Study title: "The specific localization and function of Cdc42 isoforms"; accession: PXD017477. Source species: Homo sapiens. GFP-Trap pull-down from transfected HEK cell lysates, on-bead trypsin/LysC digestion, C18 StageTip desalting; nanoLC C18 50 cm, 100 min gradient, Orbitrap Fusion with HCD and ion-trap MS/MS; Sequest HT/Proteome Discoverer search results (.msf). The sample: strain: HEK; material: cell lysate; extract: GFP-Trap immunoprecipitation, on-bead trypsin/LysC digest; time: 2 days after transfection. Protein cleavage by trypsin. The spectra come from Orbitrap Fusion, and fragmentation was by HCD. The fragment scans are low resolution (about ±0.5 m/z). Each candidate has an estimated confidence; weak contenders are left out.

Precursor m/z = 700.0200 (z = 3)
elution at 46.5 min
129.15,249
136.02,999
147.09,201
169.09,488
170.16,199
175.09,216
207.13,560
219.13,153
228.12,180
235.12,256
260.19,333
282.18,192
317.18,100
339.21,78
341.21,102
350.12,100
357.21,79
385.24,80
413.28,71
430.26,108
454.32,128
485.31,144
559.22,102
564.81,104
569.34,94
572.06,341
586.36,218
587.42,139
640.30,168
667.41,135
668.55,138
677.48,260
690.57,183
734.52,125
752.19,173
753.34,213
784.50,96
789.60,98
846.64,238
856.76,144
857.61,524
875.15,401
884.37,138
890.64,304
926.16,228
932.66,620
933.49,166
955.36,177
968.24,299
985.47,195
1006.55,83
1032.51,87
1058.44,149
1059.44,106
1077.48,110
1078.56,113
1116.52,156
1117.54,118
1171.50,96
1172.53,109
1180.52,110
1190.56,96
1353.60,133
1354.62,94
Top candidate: YADGPQLYITEQTRSDIK
How sure: secure
Modified residues: none
Mass error: +0.2 ppm
Intensity explained: 40%
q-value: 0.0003
Source protein: Engulfment and cell motility protein 2 (ELMO2, Q96JJ3)
Position in protein: 53-70
Peaks accounted for:
129.15	y1-H2O+
136.02	imm Y
147.09	y1+
207.13	a2+
235.12	b2+
260.19	y2+
350.12	b3+
357.21	y3-H2O+
564.81	y14+++
677.48	y11++
690.57	b12++
846.64	y14++
875.15	y15++
932.66	y16++
1077.48	y9+
1190.56	y10+
1353.60	y11+
1354.62	y11+ iso1